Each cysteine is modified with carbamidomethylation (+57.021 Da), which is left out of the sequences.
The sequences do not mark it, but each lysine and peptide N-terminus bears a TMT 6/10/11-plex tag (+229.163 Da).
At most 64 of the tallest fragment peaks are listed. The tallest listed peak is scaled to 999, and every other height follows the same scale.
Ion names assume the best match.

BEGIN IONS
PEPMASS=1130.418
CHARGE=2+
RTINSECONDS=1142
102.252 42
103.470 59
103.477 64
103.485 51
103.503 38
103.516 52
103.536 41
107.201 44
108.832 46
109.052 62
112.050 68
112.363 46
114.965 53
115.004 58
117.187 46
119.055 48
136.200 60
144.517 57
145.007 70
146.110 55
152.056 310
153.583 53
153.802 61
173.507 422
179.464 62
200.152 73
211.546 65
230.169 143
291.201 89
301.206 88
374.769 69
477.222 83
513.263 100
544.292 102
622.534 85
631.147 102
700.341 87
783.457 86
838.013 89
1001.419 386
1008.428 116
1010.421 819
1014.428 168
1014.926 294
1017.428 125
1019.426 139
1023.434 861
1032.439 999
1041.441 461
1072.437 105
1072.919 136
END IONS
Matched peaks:
| m/z | ion |
|---|---|
| 477.22 | y4 |
| 1010.42 | y9 |
| 301.21 | b1 |
| 544.29 | b3 |
| 230.17 | intact tag |
Best candidate: AENS(ph)S(ph)NEEETSSEGNMR
Estimated confidence: 45%
Next best: AENS(ph)SNEEETS(ph)SEGNMR (confidence 10%); AENS(ph)SNEEETSS(ph)EGNMR (confidence 10%); AENSS(ph)NEEETS(ph)SEGNMR (confidence 5%); another sequence or form (confidence 30%)

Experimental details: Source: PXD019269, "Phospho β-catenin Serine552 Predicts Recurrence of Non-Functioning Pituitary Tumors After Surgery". Taxon: Homo sapiens. Sample details: material: pituitary tumour tissue; clinical group: non-functioning pituitary tumour; extract: TiO2 phosphopeptide enrichment; tmt channels: non-invasive/non-recurrent (126), invasive (127, 129), recurrent (130); fraction: bRPLC fraction 4. Peptides were produced with trypsin as the protease. How were the spectra acquired? On LTQ Orbitrap, using HCD.